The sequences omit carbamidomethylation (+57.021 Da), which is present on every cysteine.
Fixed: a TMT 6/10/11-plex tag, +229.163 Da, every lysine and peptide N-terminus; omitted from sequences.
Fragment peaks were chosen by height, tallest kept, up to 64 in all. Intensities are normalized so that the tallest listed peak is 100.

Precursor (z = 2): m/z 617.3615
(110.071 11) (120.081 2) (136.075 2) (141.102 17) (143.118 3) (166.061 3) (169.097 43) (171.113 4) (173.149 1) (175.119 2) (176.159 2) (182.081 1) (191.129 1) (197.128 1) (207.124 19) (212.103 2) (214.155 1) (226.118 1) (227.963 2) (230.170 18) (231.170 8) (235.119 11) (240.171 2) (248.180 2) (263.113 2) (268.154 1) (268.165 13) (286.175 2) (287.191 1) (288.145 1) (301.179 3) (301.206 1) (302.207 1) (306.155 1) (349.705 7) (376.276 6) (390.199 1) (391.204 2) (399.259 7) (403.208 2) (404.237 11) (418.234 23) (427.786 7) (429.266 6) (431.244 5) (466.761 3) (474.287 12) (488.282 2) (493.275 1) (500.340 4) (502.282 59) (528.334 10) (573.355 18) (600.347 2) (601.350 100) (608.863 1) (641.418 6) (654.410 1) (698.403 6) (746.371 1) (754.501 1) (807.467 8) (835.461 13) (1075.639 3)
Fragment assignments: 601.350 = b5, 502.282 = b4, 169.097 = PA internal, 418.234 = b7²⁺, 207.124 = PH-CO internal, 573.355 = a5, 230.170 = intact tag, 141.102 = PA-CO internal, 835.461 = b7, 268.165 = AVP internal, 474.287 = a4, 110.071 = imm(H), 235.119 = PH internal, 231.170 = y2, 807.467 = a7, 399.259 = y4, 698.403 = b6, 431.244 = b3, 171.113 = AV internal, 143.118 = AV-CO internal, 466.761 = b8²⁺, 403.208 = PHPA internal, 287.191 = b1, 197.128 = VP internal, 302.207 = y3, 493.275 = b9-H2O²⁺, 306.155 = HPA internal
Rank 1: GSGAVPHPAVL (prob. 99%)
Modified residues: only the fixed ones | Formula: C53[13C]4H93N14[15N]O15 | Error: +0.4 ppm | Explained intensity: 79% | Termini: one end was not made by the enzyme | Order not shown by the fragments: S2-G3, V10-L11

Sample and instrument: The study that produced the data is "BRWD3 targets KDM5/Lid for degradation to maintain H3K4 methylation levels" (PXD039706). The specimen is from Drosophila melanogaster. Recorded for this sample: material: embryos; time: 18-24 h after egg laying; extract: anti-HA immunoprecipitation; mixed conditions: BRWD3-HA IP and Oregon-R control IP, 3 replicates each. Digestion enzyme: trypsin. Spectra were acquired by HCD fragmentation; the instrument was Orbitrap Fusion.